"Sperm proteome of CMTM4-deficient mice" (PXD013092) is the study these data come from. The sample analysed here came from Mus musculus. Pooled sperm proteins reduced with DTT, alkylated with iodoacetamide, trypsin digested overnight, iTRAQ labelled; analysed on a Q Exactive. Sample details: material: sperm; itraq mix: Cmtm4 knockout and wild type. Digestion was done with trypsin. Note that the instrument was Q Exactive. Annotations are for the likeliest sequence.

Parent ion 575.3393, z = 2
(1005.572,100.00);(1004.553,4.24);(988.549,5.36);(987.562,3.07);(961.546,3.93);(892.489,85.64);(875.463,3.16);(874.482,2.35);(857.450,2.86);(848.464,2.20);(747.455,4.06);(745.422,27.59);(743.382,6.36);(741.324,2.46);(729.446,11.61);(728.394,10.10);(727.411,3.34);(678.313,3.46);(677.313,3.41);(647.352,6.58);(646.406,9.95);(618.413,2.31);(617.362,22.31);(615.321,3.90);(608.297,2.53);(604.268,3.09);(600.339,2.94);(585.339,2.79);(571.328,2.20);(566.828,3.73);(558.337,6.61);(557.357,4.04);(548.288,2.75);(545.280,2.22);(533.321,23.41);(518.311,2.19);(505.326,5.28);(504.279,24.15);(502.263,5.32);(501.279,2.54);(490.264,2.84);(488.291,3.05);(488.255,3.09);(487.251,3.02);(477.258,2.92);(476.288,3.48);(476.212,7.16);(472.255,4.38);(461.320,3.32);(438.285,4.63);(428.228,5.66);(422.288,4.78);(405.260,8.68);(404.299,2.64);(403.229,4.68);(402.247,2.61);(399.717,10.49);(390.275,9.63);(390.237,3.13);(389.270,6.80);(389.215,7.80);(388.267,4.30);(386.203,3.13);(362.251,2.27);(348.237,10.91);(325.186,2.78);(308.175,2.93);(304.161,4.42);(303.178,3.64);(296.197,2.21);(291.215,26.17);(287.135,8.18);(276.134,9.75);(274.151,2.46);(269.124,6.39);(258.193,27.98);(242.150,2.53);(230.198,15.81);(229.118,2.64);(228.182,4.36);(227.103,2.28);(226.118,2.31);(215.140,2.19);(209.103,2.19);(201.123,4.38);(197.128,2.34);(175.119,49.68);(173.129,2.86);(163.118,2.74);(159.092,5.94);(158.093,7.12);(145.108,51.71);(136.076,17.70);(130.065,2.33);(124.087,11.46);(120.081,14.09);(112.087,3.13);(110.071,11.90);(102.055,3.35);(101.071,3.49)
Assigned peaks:
101.071: imm(Q)
102.055: imm(E)
112.087: imm(R-NH3)
120.081: imm(F)
145.108: intact tag
158.093: y1-NH3+
173.129: int TV-CO
175.119: y1+
197.128: int LT-H2O
201.123: int TV
215.140: int LT
229.118: int VE
230.198: a1+
242.150: int QL
258.193: b1+
276.134: int FQ
287.135: y2-NH3+
304.161: y2+
386.203: y3-NH3+
403.229: y3+
405.260: b2+
487.251: y4-NH3+
490.264: int FQLT
504.279: y4+
505.326: a3+
533.321: b3+
566.828: precursor-NH3++
600.339: y5-NH3+
617.362: y5+
618.413: a4+
646.406: b4+
727.411: y6-H2O+
728.394: y6-NH3+
729.446: b5-H2O+
745.422: y6+
747.455: b5+
874.482: y7-H2O+
875.463: y7-NH3+
892.489: y7+
Candidate: [iTRAQ4plex]-LFQLTVER
P(correct): 0.99
Alternative assignments: none in contention
Mods: an iTRAQ 4-plex tag on the N-terminus | Calculated monoisotopic mass: 1148.6675 Da | Precursor mass error: -3.0 ppm | Share of listed intensity explained: 55% | Backbone bonds with an ion: 7 of 7 | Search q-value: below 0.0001 | Protein match: Vesicular integral-membrane protein VIP36 (Lman2, Q9DBH5) | Protein positions: 275-282 | Taxon: Mus musculus | Neutral mass: 1148.664 Da | Order not fixed by the main ion series: none